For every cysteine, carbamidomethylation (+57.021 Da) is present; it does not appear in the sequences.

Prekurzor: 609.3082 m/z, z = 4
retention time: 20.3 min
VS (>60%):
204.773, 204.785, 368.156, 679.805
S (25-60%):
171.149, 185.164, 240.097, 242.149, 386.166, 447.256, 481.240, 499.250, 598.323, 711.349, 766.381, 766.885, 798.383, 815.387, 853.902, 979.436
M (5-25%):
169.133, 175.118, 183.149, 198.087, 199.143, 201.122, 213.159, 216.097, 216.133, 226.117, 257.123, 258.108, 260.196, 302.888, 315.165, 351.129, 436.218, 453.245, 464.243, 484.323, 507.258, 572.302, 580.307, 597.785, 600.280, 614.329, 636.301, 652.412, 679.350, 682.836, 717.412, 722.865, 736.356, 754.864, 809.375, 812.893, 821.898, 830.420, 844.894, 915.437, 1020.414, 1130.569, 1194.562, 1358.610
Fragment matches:
  507.258 y(4)
  636.301 y(5) +E
  979.436 y(8) +DDI
  1194.562 y(10) +SK
  597.785 y(10)++
  682.836 y(12)++ +GL
  711.349 y(13)++ +G
  754.864 y(14)++ +S
  798.383 y(15)++ +S
  258.108 b(2) +EQ
  386.166 b(3) +Q
  499.250 b(4) +I
  598.323 b(5) +V
  572.302 y(5)-CH4SO
  915.437 y(8)-CH4SO
  1130.569 y(10)-CH4SO
  679.350 y(13)-CH4SO++
  722.865 y(14)-CH4SO++
  766.381 y(15)-CH4SO++
  853.902 y(16)-NH3++
  240.097 b(2)-H2O
  368.156 b(3)-H2O
  481.240 b(4)-H2O
  580.307 b(5)-H2O
  315.165 int. SGGL
  766.885 y(15)-CH4SO++ M+1
Best candidate: EQQIVIQSSGGLSKDDIENM[+15.9949]VK [firm]
Modifications: oxidation on M20; Chemical formula: C101H172N28O39S; Precursor error: -0.8 ppm; Explained intensity: 47%; From protein: Stress-70 protein, mitochondrial (Hspa9, P38647); Protein's organism: Mus musculus; Measured neutral mass: 2433.204 Da; Residues whose order the peaks leave open: E1-Q2, I6-Q7, G11-L12, S13-K14, D15-I17, N19-K22

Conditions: The sample was sourced from Mus musculus. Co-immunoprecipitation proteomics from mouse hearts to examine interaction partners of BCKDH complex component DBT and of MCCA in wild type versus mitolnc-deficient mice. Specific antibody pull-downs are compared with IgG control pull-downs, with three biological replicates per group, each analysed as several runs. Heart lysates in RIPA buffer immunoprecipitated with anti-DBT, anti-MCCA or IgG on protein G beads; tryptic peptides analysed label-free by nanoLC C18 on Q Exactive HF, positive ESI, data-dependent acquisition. The sample: treatment: anti-MCCA antibody pull-down. Proteins were subjected to digestion with trypsin. Ions fragmented via HCD.